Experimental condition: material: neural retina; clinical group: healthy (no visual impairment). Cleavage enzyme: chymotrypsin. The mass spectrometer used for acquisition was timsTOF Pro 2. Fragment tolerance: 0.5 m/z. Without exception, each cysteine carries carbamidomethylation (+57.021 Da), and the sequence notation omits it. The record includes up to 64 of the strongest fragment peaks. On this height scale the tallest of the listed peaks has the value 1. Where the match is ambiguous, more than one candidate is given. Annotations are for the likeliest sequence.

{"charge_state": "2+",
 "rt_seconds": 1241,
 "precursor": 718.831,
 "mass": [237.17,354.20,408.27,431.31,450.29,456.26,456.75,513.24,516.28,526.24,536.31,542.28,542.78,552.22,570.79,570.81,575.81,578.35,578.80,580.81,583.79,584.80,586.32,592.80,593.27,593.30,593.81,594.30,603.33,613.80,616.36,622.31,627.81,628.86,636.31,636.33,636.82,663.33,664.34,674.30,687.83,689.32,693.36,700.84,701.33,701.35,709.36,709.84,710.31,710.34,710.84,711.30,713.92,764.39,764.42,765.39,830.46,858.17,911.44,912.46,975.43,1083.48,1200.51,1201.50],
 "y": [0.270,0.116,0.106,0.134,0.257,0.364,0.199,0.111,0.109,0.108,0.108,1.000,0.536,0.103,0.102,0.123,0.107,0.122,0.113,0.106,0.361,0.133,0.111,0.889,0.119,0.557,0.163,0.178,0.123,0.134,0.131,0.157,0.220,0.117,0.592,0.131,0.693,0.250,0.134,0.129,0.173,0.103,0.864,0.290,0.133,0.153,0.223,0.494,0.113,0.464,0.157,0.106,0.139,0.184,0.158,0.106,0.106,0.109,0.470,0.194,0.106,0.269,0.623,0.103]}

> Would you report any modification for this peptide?
No modifications to list.

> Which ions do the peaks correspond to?
- 354.20: y(3)
- 526.24: y(5)
- 1200.51: y(12)
- 237.17: b(2)
- 450.29: b(4)
- 578.35: b(6)
- 693.36: b(7)
- 764.39: b(8)
- 911.44: b(9)
- 456.26: b(9)^2
- 1083.48: b(11)
- 542.28: b(11)^2
- 592.80: b(12)^2
- 636.31: b(13)^2
- 709.84: prec-18^2
- 912.46: b(9) 13C
- 1201.50: y(12) 13C

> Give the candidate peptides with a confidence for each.
HVGRAGDAFGDTSF
Certainty: 99%